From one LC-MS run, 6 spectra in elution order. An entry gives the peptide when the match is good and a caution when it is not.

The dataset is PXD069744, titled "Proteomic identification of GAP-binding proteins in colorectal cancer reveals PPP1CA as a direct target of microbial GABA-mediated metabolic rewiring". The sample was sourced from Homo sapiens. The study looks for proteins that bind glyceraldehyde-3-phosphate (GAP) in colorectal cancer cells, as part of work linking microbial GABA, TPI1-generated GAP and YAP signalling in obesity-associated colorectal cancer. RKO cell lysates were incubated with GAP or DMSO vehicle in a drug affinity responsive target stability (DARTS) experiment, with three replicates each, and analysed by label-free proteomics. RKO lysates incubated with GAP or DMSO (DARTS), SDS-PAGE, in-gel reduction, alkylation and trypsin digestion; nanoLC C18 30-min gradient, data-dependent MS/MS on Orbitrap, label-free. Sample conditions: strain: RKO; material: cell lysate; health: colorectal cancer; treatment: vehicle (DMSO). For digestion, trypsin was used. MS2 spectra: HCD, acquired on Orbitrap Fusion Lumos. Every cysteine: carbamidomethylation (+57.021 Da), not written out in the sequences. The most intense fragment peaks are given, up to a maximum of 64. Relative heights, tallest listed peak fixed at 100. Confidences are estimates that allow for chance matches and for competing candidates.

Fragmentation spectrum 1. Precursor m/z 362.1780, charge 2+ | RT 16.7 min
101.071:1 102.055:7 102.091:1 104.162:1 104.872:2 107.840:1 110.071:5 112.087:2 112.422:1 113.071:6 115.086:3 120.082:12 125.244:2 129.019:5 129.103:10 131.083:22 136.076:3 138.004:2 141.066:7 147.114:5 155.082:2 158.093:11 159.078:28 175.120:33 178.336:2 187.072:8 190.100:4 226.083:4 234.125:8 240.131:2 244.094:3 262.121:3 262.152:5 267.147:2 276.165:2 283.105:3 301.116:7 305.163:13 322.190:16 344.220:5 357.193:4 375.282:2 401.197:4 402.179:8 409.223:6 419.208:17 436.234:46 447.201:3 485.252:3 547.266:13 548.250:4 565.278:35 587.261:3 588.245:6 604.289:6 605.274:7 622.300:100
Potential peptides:
#1 TGAMTSR, 55%
Matched peaks:
- y6, 622.300
- y5, 565.278
- y1, 175.120
- b2, 159.078
- a2, 131.083
- y5-H2O, 547.266
- y1-NH3, 158.093
- y6-NH3, 605.274
- b2-H2O, 141.066
- y6-H2O, 604.289
- y2, 262.152
- y5-NH3, 548.250
- Imm-R-NH3, 112.087

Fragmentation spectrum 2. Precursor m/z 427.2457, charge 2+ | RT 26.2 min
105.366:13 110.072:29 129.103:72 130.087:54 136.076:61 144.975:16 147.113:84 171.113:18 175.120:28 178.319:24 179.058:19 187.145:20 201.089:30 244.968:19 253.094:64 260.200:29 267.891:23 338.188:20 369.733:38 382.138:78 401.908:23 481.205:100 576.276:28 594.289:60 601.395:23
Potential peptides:
#1 HDLDIIK, 75%
Matched peaks:
- b4, 481.205
- y1, 147.113
- y1-H2O, 129.103
- b2, 253.094
- b5, 594.289
- y1-NH3, 130.087
- y2, 260.200
- Imm-H, 110.072
- b5-H2O, 576.276
- y5, 601.395
- a3, 338.188

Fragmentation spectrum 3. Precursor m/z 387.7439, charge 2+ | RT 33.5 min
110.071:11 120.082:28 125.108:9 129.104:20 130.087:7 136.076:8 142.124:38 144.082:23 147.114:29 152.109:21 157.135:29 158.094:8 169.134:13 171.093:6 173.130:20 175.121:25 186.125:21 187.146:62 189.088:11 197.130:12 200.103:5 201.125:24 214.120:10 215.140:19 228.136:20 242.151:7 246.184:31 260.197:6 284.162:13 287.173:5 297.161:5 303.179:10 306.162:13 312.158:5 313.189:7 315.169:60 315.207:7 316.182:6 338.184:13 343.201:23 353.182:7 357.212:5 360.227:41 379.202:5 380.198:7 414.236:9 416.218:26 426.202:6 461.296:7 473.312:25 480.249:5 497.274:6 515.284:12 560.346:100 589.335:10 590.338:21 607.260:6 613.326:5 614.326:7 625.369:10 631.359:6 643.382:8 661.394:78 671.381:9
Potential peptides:
#1 LTSLNVK, 98%
Formula: C34H63N9O11
Matched peaks:
- y5, 560.346
- y6, 661.394
- a2, 187.146
- internal-SLN, 315.169
- y3, 360.227
- y2, 246.184
- y1, 147.114
- internal-TSLN, 416.218
- y4, 473.312
- internal-SL, 201.125
- y3-NH3, 343.201
- internal-NV-CO, 186.125
- internal-LN, 228.136
- internal-SL-CO, 173.130
- y1-H2O, 129.104
- b2, 215.140
- b3-H2O, 284.162
- b2-H2O, 197.130
- internal-TS, 189.088
- internal-NV, 214.120
- internal-SLNV, 414.236
- y6-H2O, 643.382
- y1-NH3, 130.087

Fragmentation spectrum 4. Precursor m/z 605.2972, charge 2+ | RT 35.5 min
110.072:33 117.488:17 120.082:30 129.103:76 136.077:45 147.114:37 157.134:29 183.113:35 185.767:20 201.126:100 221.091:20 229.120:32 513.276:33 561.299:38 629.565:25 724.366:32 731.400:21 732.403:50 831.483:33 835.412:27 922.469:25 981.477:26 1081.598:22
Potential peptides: unassigned

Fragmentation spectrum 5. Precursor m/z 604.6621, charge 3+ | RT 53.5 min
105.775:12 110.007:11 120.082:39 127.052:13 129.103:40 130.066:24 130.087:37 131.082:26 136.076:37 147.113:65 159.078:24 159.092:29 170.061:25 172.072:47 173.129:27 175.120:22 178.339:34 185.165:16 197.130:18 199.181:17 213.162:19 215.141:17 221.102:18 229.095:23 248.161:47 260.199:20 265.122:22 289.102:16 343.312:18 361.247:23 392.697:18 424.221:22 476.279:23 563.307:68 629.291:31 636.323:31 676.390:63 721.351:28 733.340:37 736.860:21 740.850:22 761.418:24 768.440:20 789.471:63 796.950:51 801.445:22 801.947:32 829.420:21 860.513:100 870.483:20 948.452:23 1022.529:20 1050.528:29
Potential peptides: unknown

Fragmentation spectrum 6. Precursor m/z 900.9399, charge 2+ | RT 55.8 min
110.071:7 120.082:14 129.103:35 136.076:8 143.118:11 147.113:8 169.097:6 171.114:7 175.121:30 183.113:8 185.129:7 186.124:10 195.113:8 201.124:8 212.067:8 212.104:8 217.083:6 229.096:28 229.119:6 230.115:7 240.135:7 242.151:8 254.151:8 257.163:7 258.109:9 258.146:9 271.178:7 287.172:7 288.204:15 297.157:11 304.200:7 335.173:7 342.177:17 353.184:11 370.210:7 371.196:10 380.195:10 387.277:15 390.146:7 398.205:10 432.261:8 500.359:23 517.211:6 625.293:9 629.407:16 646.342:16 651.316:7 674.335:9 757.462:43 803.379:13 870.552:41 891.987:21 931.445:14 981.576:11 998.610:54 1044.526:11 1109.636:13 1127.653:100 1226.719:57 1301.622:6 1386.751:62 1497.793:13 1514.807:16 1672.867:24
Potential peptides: no peptide assigned